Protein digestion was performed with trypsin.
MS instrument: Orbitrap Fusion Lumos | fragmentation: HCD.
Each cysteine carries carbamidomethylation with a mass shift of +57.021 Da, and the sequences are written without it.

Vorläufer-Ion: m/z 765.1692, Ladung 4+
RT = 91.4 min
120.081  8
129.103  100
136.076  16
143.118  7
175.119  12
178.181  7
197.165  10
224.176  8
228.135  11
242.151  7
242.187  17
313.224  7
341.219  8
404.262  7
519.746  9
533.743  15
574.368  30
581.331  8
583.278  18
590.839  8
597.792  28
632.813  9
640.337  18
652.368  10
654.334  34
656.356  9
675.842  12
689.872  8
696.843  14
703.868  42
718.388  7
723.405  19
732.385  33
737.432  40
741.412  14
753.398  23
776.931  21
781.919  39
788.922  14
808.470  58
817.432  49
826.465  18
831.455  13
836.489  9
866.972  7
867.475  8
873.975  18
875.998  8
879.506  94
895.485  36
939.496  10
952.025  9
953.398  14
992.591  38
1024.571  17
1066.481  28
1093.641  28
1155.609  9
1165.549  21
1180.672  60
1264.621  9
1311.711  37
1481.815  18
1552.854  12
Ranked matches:
1. KLPETGTHDSAGLVVAGLMSTLAAYGLTKR [0.99]
PTMs: none; Calculated mass: 3056.6329 Da; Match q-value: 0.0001; Neutral mass: 3056.648 Da; Order not fixed by the main ion series: K1-L2, P3-G12, G26-L27, T28-K29
Labelled peaks: 879.506: y8, 1180.672: y11, 808.470: y7, 817.432: b17^2, 703.868: b14^2, 737.432: y6, 992.591: y9, 1311.711: y12, 654.334: b13^2, 574.368: y5, 1093.641: y10, 597.792: b12^2, 753.398: b15^2, 776.931: y15^2, 873.975: b18^2, 1481.815: y14, 826.465: y16^2, 242.187: b2, 136.076: imm Y, 741.412: y14^2, 788.922: b16^2, 1552.854: y15, 175.119: y1, 228.135: int(VAG), 939.496: b19^2, 656.356: y12^2, 341.219: int(AGLV), 224.176: b2-H2O, 590.839: y11^2, 875.998: y17^2, 242.151: int(AGL), 404.262: y3